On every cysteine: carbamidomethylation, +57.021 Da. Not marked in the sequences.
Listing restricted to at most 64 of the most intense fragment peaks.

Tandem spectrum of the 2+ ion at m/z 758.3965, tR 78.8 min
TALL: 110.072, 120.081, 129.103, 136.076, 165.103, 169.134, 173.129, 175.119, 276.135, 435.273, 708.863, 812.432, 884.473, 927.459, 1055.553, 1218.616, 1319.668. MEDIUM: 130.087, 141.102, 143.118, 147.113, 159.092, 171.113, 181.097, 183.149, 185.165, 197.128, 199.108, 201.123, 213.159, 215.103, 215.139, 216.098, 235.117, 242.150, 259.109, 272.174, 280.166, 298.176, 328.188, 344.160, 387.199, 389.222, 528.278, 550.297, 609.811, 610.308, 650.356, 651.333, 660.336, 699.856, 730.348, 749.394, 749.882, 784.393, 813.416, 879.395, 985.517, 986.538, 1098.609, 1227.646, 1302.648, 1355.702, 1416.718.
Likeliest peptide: VPTYKDYVDLFR
Confidence: near certain, 99%
PTMs: none; Molecular formula: C72H106N16O20; Monoisotopic mass: 1514.7769 Da; Precursor error: +1.0 ppm; Protein match: DNA-dependent protein kinase catalytic subunit (PRKDC, P78527); Residues: 521-532; Observed mass: 1514.778 Da
Peak assignments: 120.081 [Imm-F], 136.076 [Imm-Y], 169.134 [a2], 171.113 [int PT-CO], 175.119 [y1], 181.097 [int PT-H2O], 197.128 [b2], 199.108 [int PT], 215.103 [int VD], 280.166 [b3-H2O], 298.176 [b3], 328.188 [int VDL], 435.273 [y3], 528.278 [y8²⁺], 550.297 [y4], 609.811 [y9²⁺], 610.308 [y9²⁺ isotope], 651.333 [y10-H2O²⁺], 660.336 [y10²⁺], 699.856 [y11-H2O²⁺], 708.863 [y11²⁺], 749.394 [prec-H2O²⁺], 749.882 [prec-NH3²⁺], 812.432 [y6], 927.459 [y7], 1055.553 [y8], 1218.616 [y9], 1302.648 [y10-NH3], 1319.668 [y10], 1416.718 [y11]

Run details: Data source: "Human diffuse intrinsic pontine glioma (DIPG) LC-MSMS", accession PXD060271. The sample originates from Homo sapiens. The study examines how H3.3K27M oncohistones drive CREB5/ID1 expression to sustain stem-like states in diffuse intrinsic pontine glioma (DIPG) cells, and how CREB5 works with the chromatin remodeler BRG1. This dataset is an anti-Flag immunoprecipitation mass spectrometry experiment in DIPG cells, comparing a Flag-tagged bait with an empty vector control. Sample details: material: cells; extract: anti-Flag immunoprecipitation. Peptides were generated by digestion with trypsin. Measured on Q Exactive HF (HCD).